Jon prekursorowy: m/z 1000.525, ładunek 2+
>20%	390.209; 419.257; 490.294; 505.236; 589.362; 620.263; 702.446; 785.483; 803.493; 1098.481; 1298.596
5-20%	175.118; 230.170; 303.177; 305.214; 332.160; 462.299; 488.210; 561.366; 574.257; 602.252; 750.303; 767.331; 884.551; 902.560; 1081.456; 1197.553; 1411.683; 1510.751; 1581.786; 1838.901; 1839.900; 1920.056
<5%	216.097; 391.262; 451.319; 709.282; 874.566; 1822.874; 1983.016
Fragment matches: y4 (505.236); y3 (390.209); b3 (589.362); y9 (1098.481); b2 (490.294); y5 (620.263); b5 (803.493); b4 (702.446); b1 (419.257); b5-H2O (785.483); y11 (1298.596); y12 (1411.683); y1 (175.118); b6-H2O (884.551); a3 (561.366); b6 (902.560); a2 (462.299); y9-NH3 (1081.456); y13 (1510.751); y14 (1581.786); y10 (1197.553); whole tag (305.214); y4-NH3 (488.210); y5-H2O (602.252); y6-NH3 (750.303); y2 (303.177); y6 (767.331); int. PAY (332.160); a6 (874.566); int. PAYFN[Deamidated]D (709.282); int. SQ (216.097); a1 (391.262)
Call: [TMTpro]-NAVITVPAYFN[Deamidated]DSQR
Estimated confidence: 99%
Molecular formula: C83[13C]7H139N21[15N]2O28; Calculated monoisotopic mass: 1999.0335 Da; Explained intensity: 91%; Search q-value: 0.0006; Neutral mass: 1999.035 Da; Residues the ladder does not order: P7-Y9

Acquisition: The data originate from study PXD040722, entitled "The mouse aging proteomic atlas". The sample was obtained from Mus musculus. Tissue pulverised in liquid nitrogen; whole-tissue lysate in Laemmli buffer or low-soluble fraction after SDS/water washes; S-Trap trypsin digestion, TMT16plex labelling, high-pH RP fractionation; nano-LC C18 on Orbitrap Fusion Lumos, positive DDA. Recorded for this sample: strain: C57BL/6J; genotype: wild type; mixed in run: ages 6, 15, 24 and 30 months. Protease used: trypsin. Source instrument: Orbitrap Fusion Lumos.